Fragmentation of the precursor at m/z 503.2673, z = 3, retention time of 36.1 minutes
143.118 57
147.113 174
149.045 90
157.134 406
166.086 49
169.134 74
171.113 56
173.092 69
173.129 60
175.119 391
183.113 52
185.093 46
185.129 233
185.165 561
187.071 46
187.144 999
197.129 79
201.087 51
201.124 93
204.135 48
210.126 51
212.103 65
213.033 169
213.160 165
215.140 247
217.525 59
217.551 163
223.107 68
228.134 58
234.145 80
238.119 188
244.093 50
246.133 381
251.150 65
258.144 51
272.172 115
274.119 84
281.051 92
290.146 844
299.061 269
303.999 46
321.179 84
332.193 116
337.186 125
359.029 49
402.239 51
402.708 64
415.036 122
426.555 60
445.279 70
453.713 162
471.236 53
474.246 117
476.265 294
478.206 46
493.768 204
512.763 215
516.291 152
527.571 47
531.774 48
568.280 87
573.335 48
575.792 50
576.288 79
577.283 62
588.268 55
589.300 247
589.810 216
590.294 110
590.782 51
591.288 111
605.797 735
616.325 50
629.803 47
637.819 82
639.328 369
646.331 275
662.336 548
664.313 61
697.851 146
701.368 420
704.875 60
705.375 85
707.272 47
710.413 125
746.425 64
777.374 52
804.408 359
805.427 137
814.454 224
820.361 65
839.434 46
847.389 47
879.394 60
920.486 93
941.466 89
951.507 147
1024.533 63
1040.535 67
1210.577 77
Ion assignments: 147.11 y1, 332.19 y4, 445.28 y5, 573.34 y6, 839.43 y8, 1024.53 y10, 512.76 y10^2+, 577.28 y11^2+, 1210.58 y12, 605.80 y12^2+, 662.34 y13^2+, 697.85 y14^2+, 185.13 b2, 201.12 y2-NH3, 258.14 y3-NH3, 568.28 y11-H2O^2+, 157.13 a2, 228.13 int LGG, 244.09 int GEG
Ranked matches:
#1 LAIGEGQQ(+0.98)HQLGGAK (fair)
#2 LAIGEGQ(+0.98)QHQLGGAK (speculative)
#3 LAIGEGQQHQ(+0.98)LGGAK (speculative)
Positional isomers that this scan does not fully resolve.
Protein match: Fibrinogen gamma-B chain (FGG, P12799); Residues: 417-431; Organism: Bos taurus

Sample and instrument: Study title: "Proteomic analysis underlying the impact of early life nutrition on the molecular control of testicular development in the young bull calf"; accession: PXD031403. Organism(s): Bos taurus. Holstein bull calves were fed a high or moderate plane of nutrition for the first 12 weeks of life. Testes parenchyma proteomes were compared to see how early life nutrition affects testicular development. Sample details: material: testes parenchyma. Protease: trypsin. Mass spectrometer: Q Exactive. Fragmentation method: HCD.